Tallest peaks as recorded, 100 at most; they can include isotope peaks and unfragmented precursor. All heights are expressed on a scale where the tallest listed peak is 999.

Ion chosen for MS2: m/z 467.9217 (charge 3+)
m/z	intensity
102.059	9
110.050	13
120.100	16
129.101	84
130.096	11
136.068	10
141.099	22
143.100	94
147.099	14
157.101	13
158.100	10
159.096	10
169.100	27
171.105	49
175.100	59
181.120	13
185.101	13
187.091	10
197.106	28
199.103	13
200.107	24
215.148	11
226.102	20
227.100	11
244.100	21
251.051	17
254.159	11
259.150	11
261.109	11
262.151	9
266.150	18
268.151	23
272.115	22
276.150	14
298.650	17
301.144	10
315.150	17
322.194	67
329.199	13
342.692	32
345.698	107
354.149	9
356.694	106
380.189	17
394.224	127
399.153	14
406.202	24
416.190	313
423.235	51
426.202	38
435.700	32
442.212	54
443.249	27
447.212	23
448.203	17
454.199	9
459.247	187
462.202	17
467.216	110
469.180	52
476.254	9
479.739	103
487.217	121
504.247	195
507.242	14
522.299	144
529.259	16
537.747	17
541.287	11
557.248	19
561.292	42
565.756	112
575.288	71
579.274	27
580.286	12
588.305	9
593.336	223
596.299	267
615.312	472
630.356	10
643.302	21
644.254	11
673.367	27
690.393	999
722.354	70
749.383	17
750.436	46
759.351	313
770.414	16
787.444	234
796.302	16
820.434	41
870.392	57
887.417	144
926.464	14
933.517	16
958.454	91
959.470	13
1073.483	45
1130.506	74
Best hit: GRSDAKPPAVFTR, confident, 99%
Molecular formula: C61H100N20O18
Error: -6.5 ppm
Intensity explained: 47%
Backbone bonds with an ion: 7 of 12
From protein: Chymase (CMA1, P23946)
Species: Homo sapiens
Neutral mass: 1400.743 Da
Order not shown by the fragments: G1-D4, F11-R13
Fragment assignments: 690.393 = y6 | 615.312 = b6 | 416.190 = b4 | 787.444 = y7 | 593.336 = y5 | 522.299 = y4 | 394.224 = y7 2+ | 487.217 = b5 | 345.698 = y6 2+ | 356.694 = b7 2+ | 423.235 = y3 | 197.106 = b2-NH3 | 673.367 = y6-NH3 | 406.202 = y3-NH3 | 266.150 = internal PPA | 770.414 = y7-NH3 | 399.153 = b4-NH3

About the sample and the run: The sample derives from Homo sapiens. Conditions of this sample: material: skin tissue, formalin-fixed paraffin-embedded, laser-capture microdissected; clinical group: normal skin. Digestion protease: trypsin. Recorded on LTQ Orbitrap.